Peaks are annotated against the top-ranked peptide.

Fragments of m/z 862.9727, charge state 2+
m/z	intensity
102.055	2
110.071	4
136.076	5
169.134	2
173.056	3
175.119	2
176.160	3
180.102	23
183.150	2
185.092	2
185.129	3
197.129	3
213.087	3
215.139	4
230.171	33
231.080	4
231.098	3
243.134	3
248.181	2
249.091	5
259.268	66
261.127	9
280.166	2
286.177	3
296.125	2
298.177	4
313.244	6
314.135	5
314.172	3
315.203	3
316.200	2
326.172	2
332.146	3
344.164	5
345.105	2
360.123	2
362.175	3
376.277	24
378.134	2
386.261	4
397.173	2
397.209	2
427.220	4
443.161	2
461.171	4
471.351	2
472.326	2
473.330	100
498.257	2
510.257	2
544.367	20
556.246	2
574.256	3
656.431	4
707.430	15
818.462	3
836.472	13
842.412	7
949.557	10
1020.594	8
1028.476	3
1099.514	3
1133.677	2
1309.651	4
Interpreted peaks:
  376.277 y1 +K(tmt)
  473.330 y2 +P
  544.367 y3 +A
  707.430 y4 +Y
  836.472 y5 +E
  949.557 y6 +L
  1020.594 y7 +A
  1133.677 y8 +L
  261.127 b2 +LM(ox)
  362.175 b3 +T
  818.462 y5-H2O
  197.129 b2-CH4SO
  298.177 b3-CH4SO
  344.164 b3-H2O
  427.220 b4-CH4SO
  574.256 b5-H2O
  185.129 internal-LA
  213.087 internal-TE-H2O
  215.139 internal-TL
  231.080 internal-M(ox)T-H2O
  231.098 internal-TE
  243.134 internal-LE
  249.091 internal-M(ox)T
  286.177 internal-TLA
  314.135 internal-TET-H2O
  314.172 internal-ALE
  332.146 internal-TET
  360.123 internal-M(ox)TE-H2O
  378.134 internal-M(ox)TE
  102.055 immonium E
  136.076 immonium Y
  230.171 tag ion
Candidates:
1. LM(ox)TETLALEYAPK(tmt) (prob. 99%)
Modifications: oxidation on M2 and a TMT 6/10/11-plex tag on K13
Elemental formula: C75[13C]4H130N15[15N]O24S
Monoisotopic mass: 1723.9269 Da
Precursor mass error: +2.3 ppm
Backbone bonds with an ion: 10 of 12
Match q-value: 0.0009
Protein: Glucose 1-dehydrogenase (gdh, P12310)
Residues the ladder does not order: L1-M2, E4-T5

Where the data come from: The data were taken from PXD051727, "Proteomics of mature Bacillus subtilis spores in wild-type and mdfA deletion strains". The sample was prepared from Bacillus subtilis PY79. Recorded for this sample: strain: PY79; material: mature spores; extract: high pH reversed-phase peptide fraction; fraction: 2. Proteins were digested with trypsin. Recorded on Orbitrap Fusion.